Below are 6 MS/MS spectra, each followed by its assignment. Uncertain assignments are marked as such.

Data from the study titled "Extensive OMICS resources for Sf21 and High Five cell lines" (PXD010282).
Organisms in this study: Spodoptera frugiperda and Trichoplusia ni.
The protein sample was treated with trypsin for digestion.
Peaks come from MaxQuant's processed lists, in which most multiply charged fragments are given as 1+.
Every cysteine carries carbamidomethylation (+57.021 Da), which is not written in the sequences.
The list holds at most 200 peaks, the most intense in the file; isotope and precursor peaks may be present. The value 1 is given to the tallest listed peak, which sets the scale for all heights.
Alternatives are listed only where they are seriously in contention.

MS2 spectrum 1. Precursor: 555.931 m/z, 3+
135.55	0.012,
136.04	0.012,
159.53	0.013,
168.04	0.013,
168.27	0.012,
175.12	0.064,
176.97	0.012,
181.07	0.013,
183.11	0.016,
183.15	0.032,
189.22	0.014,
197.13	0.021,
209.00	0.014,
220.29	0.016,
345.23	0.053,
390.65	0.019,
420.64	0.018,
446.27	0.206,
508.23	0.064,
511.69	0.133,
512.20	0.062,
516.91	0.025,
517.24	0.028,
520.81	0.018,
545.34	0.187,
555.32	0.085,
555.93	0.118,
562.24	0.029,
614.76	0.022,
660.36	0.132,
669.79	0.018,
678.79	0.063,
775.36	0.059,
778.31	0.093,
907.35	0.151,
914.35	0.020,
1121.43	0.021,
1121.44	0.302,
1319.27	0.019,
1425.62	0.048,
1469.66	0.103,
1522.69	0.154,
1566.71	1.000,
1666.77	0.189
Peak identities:
175.12: y1
345.23: y3
446.27: y4
545.34: y5
660.36: y6
678.79: y11^2+
1469.66: y12
1566.71: y13
197.13: b2
778.31: b6
907.35: b7
1121.44: b9
669.79: y11-18^2+
555.93: p^3+
Interpretation: VPIEWDEVDVTAVR plus a calcium ion in place of two protons (+37.947 Da), site not determined - 90%

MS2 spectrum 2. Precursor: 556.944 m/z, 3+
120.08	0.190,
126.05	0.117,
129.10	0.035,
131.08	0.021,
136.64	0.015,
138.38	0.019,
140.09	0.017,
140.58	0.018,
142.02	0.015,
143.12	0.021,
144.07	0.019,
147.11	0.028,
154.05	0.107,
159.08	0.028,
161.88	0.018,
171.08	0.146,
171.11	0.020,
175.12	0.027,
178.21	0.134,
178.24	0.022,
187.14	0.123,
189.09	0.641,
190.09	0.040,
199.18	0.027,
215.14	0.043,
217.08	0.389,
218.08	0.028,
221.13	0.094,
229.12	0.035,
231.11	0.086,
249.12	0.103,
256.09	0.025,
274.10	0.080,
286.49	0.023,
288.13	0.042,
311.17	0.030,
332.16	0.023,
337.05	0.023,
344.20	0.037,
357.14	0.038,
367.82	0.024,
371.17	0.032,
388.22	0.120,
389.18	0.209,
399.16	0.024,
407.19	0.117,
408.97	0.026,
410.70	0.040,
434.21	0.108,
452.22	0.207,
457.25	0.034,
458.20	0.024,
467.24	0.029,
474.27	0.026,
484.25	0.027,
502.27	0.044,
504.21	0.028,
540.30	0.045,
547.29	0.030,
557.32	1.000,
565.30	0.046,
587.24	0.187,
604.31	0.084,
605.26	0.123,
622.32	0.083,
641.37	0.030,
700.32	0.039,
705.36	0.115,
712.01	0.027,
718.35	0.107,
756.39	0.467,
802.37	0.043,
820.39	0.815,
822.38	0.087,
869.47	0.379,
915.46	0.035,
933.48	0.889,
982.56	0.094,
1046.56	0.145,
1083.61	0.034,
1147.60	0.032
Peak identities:
147.11: y1
452.22: y4
565.30: y5
622.32: y6
705.36: y7
820.39: y8
410.70: y8^2+
933.48: y9
467.24: y9^2+
1046.56: y10
1147.60: y11
217.08: b2
274.10: b3
129.10: y1-18
388.22: y4-64
434.21: y4-18
547.29: y5-18
604.31: y6-18
756.39: y8-64
802.37: y8-18
869.47: y9-64
915.46: y9-18
982.56: y10-64
1083.61: y11-64
256.09: b3-18
357.14: b4-18
504.21: b5-18
605.26: b6-18
718.35: b7-18
189.09: a2
131.08: int(GT-28)
143.12: int(GI-28)
159.08: int(GT)
171.11: int(GI)
187.14: int(TI-28)
215.14: int(TI)
221.13: int(TF-28)
229.12: int(ID)
231.11: int(TF-18)
249.12: int(TF)
311.17: int(T[Dehydrated]GIG)
407.19: int(GTFT)
120.08: F immonium
190.09: a2 isotope
218.08: b2 isotope
Interpretation: SEGTFTIIDT[Dehydrated]GIGM[Oxidation]TK - 85% / another sequence or form - 15%
Molecular formula: C72H117N17O26S
Matched intensity: 70%
Protein match: Heat shock protein 83 (LOC113496266, A0A7E5VSK5)
Residues: 80-95
Taxon: Trichoplusia ni

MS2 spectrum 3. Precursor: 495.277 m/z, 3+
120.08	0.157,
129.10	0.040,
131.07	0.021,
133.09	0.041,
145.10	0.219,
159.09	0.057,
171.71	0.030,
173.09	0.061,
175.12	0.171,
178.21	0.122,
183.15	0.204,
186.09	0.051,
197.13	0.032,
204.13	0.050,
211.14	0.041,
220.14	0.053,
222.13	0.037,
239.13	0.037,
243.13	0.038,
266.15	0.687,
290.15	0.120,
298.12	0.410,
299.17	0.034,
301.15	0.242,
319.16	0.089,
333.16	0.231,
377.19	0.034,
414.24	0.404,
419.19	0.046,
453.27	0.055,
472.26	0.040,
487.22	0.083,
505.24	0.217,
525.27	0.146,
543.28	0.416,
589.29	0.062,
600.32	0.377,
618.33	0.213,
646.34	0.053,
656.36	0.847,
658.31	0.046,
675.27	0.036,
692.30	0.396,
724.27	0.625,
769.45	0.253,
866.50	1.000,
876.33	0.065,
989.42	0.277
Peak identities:
204.13: y2
301.15: y3
414.24: y4
543.28: y5
656.36: y6
769.45: y7
866.50: y8
173.09: b2
377.19: b4
505.24: b5
618.33: b6
129.10: y1-18
525.27: y5-18
600.32: b6-18
145.10: a2
183.15: int(LP-28)
186.09: int(GQ)
211.14: int(LP)
243.13: int(LE)
299.17: int(GQL)
333.16: int(FGQ)
453.27: int(PILE)
120.08: F immonium
Interpretation: TAFGQLPILEID[Dehydrated]GK - 85% / another sequence or form - 15%
Molecular formula: C69H110N16O20
Matched intensity: 59%
Protein match: glutathione transferase (LOC113497263, A0A7E5VWQ0)
Residues: 47-60
Taxon: Trichoplusia ni

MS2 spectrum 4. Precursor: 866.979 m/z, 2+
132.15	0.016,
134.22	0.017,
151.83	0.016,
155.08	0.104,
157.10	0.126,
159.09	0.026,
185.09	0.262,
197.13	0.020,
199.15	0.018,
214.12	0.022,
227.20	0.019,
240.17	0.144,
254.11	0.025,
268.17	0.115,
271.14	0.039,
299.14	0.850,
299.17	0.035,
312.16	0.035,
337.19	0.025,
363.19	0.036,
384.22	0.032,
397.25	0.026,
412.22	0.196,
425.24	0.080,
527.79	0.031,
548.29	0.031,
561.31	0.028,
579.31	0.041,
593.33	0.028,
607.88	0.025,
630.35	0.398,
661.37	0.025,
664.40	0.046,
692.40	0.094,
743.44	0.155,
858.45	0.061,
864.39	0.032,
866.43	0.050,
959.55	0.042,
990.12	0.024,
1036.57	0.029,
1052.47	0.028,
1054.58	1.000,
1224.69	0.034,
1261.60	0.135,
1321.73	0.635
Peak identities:
363.19: y3
630.35: y6
743.44: y7
858.45: y8
1054.58: y10
527.79: y10^2+
1224.69: y12
1321.73: y13
661.37: y13^2+
185.09: b2
299.14: b3
412.22: b4
1036.57: y10-18
548.29: b6-18
157.10: a2
271.14: a3
384.22: a4
155.08: int(PG)
197.13: int(PV)
214.12: int(VN)
268.17: int(LPG)
312.16: int(PVD)
425.24: int(IPVD)
579.31: int(PGIPVD)
593.33: int(PVDLPA)
Interpretation: [Formyl]-GVNLPGIPVDLPAVSEK - 55% / [Formyl]-GVNLPGLPVDLPAVSEK - 35%
The I/L forms fit the peaks equally well.

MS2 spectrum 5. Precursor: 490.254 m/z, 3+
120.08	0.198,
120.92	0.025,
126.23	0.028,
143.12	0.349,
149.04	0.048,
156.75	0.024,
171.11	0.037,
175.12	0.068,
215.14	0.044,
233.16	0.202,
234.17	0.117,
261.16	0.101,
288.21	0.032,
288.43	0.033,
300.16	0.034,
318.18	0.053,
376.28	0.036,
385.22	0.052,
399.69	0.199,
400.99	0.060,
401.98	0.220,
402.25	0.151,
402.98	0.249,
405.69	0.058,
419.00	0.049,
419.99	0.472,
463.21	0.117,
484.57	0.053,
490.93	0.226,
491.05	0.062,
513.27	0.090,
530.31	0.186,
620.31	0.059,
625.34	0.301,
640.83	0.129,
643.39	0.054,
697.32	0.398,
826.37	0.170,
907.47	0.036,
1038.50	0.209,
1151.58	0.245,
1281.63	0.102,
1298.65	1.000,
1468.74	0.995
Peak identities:
175.12: y1
288.21: y2
402.25: y3
530.31: y4
643.39: y5
405.69: y6^2+
463.21: y7^2+
1038.50: y8
1151.58: y9
1298.65: y10
171.11: b2
318.18: b3
826.37: b7
385.22: y3-17
513.27: y4-17
1281.63: y10-17
640.83: y10-18^2+
143.12: a2
484.57: p-17^3+
1468.74: p
233.16: int(LF-28)
261.16: int(LF)
120.08: F immonium
Interpretation: GLFIIDELQNLR and a calcium ion in place of two protons (+37.947 Da), position not fixed by the fragments - 90%
Protein match: thioredoxin-dependent peroxiredoxin (LOC113493007, A0A7E5VE60)
Residues: 195-206
Taxon: Trichoplusia ni

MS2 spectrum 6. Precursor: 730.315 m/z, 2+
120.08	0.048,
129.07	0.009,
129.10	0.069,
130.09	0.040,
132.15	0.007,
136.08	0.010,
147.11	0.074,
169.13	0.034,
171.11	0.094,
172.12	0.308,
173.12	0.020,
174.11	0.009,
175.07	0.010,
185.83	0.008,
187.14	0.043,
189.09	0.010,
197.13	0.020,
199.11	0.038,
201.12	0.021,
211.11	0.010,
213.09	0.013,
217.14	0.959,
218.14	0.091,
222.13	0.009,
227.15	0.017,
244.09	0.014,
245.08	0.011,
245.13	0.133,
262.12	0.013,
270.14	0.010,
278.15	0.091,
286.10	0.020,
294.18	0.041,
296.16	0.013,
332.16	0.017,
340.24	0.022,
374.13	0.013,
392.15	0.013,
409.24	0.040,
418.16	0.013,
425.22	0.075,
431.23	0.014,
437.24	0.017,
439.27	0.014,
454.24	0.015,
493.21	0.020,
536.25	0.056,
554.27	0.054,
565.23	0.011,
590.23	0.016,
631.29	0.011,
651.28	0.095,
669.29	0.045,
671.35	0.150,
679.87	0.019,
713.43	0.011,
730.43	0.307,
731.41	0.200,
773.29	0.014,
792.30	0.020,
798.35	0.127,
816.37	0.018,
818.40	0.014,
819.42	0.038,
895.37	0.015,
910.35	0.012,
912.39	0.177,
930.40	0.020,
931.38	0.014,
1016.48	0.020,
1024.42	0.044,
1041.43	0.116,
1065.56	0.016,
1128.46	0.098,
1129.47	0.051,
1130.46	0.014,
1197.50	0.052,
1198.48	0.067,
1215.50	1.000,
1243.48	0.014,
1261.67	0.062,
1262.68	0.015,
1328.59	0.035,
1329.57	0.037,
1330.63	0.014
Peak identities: -
Interpretation: no reliable match